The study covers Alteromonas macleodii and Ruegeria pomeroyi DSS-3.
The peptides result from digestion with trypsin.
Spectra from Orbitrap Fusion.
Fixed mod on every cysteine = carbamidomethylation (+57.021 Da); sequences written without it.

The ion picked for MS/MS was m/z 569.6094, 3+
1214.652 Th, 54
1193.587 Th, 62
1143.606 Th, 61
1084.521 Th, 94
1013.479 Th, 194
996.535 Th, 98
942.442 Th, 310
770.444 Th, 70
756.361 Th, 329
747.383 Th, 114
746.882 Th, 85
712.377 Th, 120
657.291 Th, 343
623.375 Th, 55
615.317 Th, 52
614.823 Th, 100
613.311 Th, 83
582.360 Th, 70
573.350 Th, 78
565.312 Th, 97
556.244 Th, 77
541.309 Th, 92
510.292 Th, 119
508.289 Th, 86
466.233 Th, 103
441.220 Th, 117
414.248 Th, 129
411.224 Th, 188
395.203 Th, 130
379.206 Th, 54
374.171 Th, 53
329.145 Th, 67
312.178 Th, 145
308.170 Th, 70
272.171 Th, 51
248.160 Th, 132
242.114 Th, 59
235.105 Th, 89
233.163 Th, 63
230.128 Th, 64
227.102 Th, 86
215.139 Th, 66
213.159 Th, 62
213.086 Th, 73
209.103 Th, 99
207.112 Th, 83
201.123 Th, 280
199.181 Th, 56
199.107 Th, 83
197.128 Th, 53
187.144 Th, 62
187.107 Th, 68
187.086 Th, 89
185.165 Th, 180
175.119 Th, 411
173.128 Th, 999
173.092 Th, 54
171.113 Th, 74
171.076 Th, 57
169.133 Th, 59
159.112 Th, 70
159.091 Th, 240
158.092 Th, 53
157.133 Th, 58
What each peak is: 175.119 [y1 +R], 312.178 [y2 +H], 441.220 [y3 +E], 556.244 [y4 +D], 657.291 [y5 +T], 756.361 [y6 +V], 942.442 [y7 +W], 1013.479 [y8 +A], 1084.521 [y9 +A], 201.123 [b2 +SL], 158.092 [y1-NH3], 173.128 [a2], 173.092 [TA internal], 207.112 [FS-CO internal], 235.105 [FS internal], 159.091 [Imm-W]
Call: SLFSSTAAWVTDEHR (confidence 0.99)
Calculated mass: 1705.8060 Da | Precursor mass error: +0.2 ppm | Intensity explained: 49% | Cleavages seen: 10 of 14 | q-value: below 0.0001 | Residues whose order the peaks leave open: S1-L2, F3-T6
Another precursor seems to contribute: VSAVHAFPEFLVYTK [z=3] - 187.107 [b2], 248.160 [y2], 411.224 [y3], 510.292 [y4], 565.312 [b6], 623.375 [y5], 712.377 [b7], 770.444 [y6], 996.535 [y8], 1143.606 [y9], 1214.652 [y10]